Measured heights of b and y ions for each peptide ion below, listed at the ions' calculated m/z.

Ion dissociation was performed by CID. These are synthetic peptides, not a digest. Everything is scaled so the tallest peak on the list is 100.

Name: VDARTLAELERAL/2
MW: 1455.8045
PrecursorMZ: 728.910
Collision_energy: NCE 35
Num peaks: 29
215.1026 1 b(2)
286.1397 1 b(3)
359.2401 1 y(3)
364.2085 1 b(7)^2+
401.2269 1 y(7)^2+
428.7298 1 b(8)^2+
442.2408 1 b(4)
485.2718 1 b(9)^2+
488.2827 1 y(4)
508.2928 1 y(9)^2+
543.2885 1 b(5)
549.7931 1 b(10)^2+
586.3433 1 y(10)^2+
601.3668 2 y(5)
621.8619 100 y(11)^2+
627.8437 2 b(11)^2+
656.3726 1 b(6)
663.3622 1 b(12)^2+
679.3754 1 y(12)^2+
730.4094 1 y(6)
801.4465 1 y(7)
856.4523 1 b(8)
914.5306 1 y(8)
969.5364 1 b(9)
1015.5782 2 y(9)
1098.5790 1 b(10)
1171.6793 1 y(10)
1254.6801 1 b(11)
1325.7172 1 b(12)

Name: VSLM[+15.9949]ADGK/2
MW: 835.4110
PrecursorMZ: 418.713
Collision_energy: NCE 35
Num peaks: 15
147.1128 4 y(1)
187.1077 31 b(2)
204.1343 33 y(2)
269.1205 1 y(5)^2+
300.1918 2 b(3)
325.6625 52 y(6)^2+
369.1786 13 y(7)^2+
390.1983 18 y(4)
447.2272 12 b(4)
518.2643 3 b(5)
537.2337 32 y(5)
633.2913 35 b(6)
650.3178 100 y(6)
690.3127 3 b(7)
737.3498 58 y(7)

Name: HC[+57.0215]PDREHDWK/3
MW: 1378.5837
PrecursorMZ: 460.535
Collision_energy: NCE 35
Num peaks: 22
147.1128 1 y(1)
167.0997 1 y(2)^2+
198.0784 1 b(3)^2+
293.1426 1 y(4)^2+
298.0968 8 b(2)
333.1921 35 y(2)
398.1638 1 b(6)^2+
435.7145 2 y(6)^2+
448.2191 6 y(3)
466.6932 1 b(7)^2+
493.2279 1 y(7)^2+
510.1765 2 b(4)
524.2067 100 b(8)^2+
541.7543 8 y(8)^2+
585.2780 1 y(4)
617.2463 8 b(9)^2+
621.7697 5 y(9)^2+
666.2776 1 b(5)
714.3206 1 y(5)
795.3203 1 b(6)
870.4217 1 y(6)
1047.4061 1 b(8)